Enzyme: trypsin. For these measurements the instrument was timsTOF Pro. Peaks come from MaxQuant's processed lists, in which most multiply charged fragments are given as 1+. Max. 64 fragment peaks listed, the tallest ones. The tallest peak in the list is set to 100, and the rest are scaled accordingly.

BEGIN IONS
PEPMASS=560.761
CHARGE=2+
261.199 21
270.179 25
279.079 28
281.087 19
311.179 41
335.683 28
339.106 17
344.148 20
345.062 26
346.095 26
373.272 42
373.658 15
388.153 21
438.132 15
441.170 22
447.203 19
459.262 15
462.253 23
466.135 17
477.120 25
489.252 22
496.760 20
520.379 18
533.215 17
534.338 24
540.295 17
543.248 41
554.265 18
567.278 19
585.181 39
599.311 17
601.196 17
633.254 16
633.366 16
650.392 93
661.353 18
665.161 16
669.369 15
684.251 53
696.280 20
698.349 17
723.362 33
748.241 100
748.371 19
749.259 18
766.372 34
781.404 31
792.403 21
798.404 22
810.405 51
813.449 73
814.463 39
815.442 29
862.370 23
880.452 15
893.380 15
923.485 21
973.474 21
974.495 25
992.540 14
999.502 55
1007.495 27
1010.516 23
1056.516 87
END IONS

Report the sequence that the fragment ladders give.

The 2+ precursor at m/z 560.761 corresponds to a neutral mass of 1119.507 Da.

y ions in order from the C-terminus, measured from water plus a proton (19.018):
y ion 650.392: +631.374 = an unread stretch
y ion 813.449: +163.057 = Y
y ion 973.474: +160.025 = C(+57.02)
From the last y ion to the whole peptide (MH+): 147.04 = M(+15.99)

b ladder, starting at 1.007 for a proton, read from the N-terminus:
b ion 585.181: +584.174 = an unread stretch
b ion 748.241: +163.060 = Y
Difference between MH+ less water and the last b ion: 354.26 = an unread stretch

Joining the ladders at b 585.181 and y 650.392: 114.05 = N

Putting the steps together: M[Oxidation]C[Carbamidomethyl]YNY(354.26 Da). This is not a full sequence.

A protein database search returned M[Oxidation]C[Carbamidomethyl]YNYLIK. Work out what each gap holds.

- LIK: calculated 354.263, observed 354.26
The peptide's calculated mass is 1119.509 Da.

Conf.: very high
Peak annotations: 585.181 b4, 633.366 y5-NH3, 650.392 y5, 748.241 b5, 813.449 y6, 973.474 y7